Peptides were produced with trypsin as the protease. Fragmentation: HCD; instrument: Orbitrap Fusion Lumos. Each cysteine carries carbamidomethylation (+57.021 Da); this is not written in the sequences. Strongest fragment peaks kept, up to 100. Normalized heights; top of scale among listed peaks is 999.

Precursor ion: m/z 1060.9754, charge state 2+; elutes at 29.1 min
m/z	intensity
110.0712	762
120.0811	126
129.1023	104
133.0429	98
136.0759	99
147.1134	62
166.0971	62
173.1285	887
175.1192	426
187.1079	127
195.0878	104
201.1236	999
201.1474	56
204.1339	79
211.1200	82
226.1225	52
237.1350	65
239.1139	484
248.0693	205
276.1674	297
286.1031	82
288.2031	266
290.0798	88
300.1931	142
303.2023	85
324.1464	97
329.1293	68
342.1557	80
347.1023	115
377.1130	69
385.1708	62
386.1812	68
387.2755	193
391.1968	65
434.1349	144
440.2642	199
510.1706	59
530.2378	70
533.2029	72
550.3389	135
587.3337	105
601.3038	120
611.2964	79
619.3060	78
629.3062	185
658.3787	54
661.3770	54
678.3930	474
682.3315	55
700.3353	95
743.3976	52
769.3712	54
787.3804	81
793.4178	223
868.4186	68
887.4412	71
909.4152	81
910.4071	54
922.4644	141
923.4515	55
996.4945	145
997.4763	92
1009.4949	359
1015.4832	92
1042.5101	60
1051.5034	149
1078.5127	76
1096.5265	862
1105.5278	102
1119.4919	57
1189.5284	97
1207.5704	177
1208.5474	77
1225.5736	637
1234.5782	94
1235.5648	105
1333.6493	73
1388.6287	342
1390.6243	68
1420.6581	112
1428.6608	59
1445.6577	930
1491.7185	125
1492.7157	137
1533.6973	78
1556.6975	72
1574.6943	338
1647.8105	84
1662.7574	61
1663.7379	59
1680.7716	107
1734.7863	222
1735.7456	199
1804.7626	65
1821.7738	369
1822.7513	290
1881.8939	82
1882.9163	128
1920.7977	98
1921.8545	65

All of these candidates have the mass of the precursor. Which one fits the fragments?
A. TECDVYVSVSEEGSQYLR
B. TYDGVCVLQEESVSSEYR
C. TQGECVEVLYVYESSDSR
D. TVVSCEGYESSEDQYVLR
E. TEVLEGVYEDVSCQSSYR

D fits best. Counting the matched b and y ions gives 2 for A, 1 for B, 1 for C, 16 for D and 3 for E.

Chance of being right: 0.99
Peak annotations:
y1: 175.1192
y2: 288.2031
y3: 387.2755
y4: 550.3389
y5: 678.3930
y6: 793.4178
y7: 922.4644
y8: 1009.4949
y9: 1096.5265
y10: 1225.5736
y11: 1388.6287
y12: 1445.6577
y13: 1574.6943
y15: 1821.7738
b2: 201.1236
b3: 300.1931
y5-NH3: 661.3770
y9-H2O: 1078.5127
y10-H2O: 1207.5704
y10-NH3: 1208.5474
y13-H2O: 1556.6975
a2: 173.1285
internal VS: 187.1079
internal SC: 248.0693
internal CE: 290.0798
internal CEG: 347.1023
internal SCE: 377.1130
internal QYV: 391.1968
internal SCEG: 434.1349
immonium C(cam): 133.0429
immonium Y: 136.0759